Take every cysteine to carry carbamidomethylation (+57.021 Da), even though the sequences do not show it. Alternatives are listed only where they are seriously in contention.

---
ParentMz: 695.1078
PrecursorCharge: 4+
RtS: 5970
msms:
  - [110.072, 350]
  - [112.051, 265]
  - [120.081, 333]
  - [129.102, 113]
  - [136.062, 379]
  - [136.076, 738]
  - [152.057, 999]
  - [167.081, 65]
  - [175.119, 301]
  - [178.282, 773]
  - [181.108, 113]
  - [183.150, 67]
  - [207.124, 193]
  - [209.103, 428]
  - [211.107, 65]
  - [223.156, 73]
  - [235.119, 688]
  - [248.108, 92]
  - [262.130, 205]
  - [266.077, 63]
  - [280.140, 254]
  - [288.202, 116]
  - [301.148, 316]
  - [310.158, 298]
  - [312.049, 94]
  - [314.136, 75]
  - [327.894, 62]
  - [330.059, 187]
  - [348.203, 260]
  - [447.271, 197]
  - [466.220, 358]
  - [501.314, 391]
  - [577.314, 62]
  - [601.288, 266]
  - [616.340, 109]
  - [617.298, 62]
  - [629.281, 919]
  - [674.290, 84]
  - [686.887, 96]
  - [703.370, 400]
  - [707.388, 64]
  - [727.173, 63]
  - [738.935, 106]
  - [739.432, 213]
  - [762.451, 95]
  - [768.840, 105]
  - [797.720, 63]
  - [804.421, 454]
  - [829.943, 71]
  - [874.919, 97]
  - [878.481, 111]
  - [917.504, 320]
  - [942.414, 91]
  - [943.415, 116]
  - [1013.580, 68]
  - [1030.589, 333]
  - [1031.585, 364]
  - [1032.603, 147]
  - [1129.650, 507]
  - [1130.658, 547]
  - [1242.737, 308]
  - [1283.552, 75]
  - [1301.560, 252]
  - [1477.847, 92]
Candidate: HAAWYPSEMLDPHIVLLTSDNVIR, 0.99
PTMs: none
Chemical formula: C126H193N33O36S
Calculated mass: 2776.4007 Da
Precursor error: +0.5 ppm
Share of listed intensity explained: 63%
Backbone bonds with an ion: 17 of 23
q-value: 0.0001
Residues the ladder does not order: H1-A2, P6-E8, M9-D11, P12-H13
Marked peaks: y1 +R (175.119) | y2 +I (288.202) | y4 +NV (501.314) | y5 +D (616.340) | y6 +S (703.370) | y7 +T (804.421) | y8 +L (917.504) | y9 +L (1030.589) | y10 +V (1129.650) | y11 +I (1242.737) | y13^2 +PH (738.935) | b2 +HA (209.103) | b3 +A (280.140) | b4 +W (466.220) | b5 +Y (629.281) | b8 +PSE (942.414) | b11 +MLD (1301.560) | b21^3 (797.720) | b3-H2O (262.130) | b11-H2O (1283.552) | a2 (181.108) | a5 (601.288) | internal PH-CO (207.124) | internal PH (235.119) | internal PSE (314.136) | internal PHI (348.203) | internal PHIV (447.271) | H immonium (110.072) | Y immonium (136.076) | y9 isotope (1031.585) | y10 isotope (1130.658)

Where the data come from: The biological material was derived from Mus musculus. The proteins were cleaved with trypsin. Mass spectrometer LTQ Orbitrap, fragmentation HCD.